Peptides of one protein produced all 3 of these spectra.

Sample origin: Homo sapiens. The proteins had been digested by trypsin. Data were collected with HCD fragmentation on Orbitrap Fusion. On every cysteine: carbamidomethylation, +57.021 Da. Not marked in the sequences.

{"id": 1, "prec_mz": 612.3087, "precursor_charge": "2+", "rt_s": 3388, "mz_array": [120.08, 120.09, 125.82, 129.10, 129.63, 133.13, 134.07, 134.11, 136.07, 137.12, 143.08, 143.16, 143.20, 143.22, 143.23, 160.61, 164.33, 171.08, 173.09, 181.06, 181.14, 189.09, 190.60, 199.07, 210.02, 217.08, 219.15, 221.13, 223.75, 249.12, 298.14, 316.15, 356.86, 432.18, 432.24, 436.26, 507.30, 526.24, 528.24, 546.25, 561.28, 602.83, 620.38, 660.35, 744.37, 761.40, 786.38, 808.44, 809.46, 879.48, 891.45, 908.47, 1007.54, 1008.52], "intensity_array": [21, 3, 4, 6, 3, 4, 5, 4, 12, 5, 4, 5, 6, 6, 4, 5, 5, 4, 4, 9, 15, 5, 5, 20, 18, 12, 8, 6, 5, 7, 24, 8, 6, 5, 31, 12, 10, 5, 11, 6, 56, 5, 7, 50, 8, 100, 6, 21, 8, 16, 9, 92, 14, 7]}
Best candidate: ESVFTVEGGHR(+6)
Chance of being right: 99%
Peak annotations: y1 = 181.14 | y4 = 432.24 | y5 = 561.28 | y6 = 660.35 | y7 = 761.40 | y8 = 908.47 | y9 = 1007.54 | b2 = 217.08 | b3 = 316.15 | y7-NH3 = 744.37 | y8-NH3 = 891.45 | b2-H2O = 199.07 | b3-H2O = 298.14 | b5-H2O = 546.25 | a2 = 189.09 | FT-CO internal = 221.13 | FT internal = 249.12 | immonium F = 120.08

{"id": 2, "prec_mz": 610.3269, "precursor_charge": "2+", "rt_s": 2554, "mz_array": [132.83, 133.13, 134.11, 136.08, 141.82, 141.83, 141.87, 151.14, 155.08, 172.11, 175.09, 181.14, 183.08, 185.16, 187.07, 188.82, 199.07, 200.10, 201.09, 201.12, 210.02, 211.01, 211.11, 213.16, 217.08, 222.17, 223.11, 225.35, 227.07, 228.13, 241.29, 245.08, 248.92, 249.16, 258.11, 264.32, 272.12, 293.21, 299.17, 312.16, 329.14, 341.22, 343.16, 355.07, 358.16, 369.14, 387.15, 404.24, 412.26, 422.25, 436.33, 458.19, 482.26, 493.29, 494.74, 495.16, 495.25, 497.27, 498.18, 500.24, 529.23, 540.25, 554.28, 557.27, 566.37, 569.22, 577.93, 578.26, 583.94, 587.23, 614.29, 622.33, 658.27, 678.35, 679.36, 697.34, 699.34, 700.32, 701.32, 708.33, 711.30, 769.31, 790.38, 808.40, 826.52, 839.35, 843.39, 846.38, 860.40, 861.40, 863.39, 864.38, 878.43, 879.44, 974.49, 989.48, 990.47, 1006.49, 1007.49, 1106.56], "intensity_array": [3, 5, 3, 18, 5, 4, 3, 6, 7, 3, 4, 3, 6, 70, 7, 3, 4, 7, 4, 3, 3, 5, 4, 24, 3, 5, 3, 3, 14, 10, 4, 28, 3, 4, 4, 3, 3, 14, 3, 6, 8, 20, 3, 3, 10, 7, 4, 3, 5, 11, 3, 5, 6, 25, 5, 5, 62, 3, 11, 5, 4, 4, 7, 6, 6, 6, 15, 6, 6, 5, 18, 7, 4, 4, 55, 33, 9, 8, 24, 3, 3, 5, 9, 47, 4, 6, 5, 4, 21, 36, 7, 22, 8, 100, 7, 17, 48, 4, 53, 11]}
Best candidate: IVQAEGEAEAAK(+4)
Chance of being right: 99%
Peak annotations: y1 = 151.14 | y2 = 222.17 | y3 = 293.21 | y4 = 422.25 | y5 = 493.29 | y6 = 622.33 | y7 = 679.36 | y8 = 808.40 | y9 = 879.44 | y10 = 1007.49 | y11 = 1106.56 | b2 = 213.16 | b3 = 341.22 | b4 = 412.26 | y1-H2O = 133.13 | y1-NH3 = 134.11 | y8-H2O = 790.38 | y10-H2O = 989.48 | y10-NH3 = 990.47 | y10-H2O++ = 495.25 | a2 = 185.16 | QA-CO internal = 172.11 | AE-H2O internal = 183.08 | EG internal = 187.07 | QA internal = 200.10 | AE internal = 201.09 | VQ internal = 228.13 | AEG internal = 258.11 | AEA internal = 272.12 | VQA internal = 299.17 | QAE internal = 329.14 | AEAA internal = 343.16 | AEGE internal = 387.15

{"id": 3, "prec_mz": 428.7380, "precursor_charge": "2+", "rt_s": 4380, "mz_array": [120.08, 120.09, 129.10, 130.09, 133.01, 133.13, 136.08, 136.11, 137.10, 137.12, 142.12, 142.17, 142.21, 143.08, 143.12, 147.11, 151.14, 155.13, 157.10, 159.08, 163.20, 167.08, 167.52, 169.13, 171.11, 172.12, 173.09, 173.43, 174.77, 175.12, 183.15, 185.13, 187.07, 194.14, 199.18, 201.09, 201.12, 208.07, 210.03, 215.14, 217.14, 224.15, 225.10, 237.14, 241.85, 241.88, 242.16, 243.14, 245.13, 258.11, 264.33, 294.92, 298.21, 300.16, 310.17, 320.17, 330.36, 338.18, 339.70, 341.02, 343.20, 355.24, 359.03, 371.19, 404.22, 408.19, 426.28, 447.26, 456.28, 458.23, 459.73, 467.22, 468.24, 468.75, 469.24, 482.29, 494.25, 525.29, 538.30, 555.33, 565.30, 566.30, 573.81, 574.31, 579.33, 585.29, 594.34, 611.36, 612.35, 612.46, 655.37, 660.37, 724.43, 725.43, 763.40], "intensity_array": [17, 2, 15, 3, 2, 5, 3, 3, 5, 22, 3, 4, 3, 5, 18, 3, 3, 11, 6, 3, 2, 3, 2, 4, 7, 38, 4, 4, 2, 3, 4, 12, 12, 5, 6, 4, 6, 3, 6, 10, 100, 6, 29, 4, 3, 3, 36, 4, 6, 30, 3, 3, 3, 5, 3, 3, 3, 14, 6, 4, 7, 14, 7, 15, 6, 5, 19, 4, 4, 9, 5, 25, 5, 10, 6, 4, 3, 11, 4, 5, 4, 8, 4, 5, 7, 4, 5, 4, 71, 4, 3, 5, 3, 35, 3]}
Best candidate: MLGEALSK(+8)
Chance of being right: 99%
Peak annotations: y1 = 155.13 | y2 = 242.16 | y3 = 355.24 | y4 = 426.28 | y6 = 612.35 | y7 = 725.43 | b2 = 245.13 | y1-H2O = 137.12 | y2-H2O = 224.15 | y5-NH3 = 538.30 | y6-H2O = 594.34 | a2 = 217.14 | GEA internal = 258.11 | LGE internal = 300.16 | LGEA internal = 371.19

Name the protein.
Prohibitin-2 (PHB2, Q99623).

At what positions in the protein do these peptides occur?
ESVFTVEGGHR (38-48), IVQAEGEAEAAK (225-236), MLGEALSK (237-244).

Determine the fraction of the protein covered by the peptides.
31 of 299 residues (10%).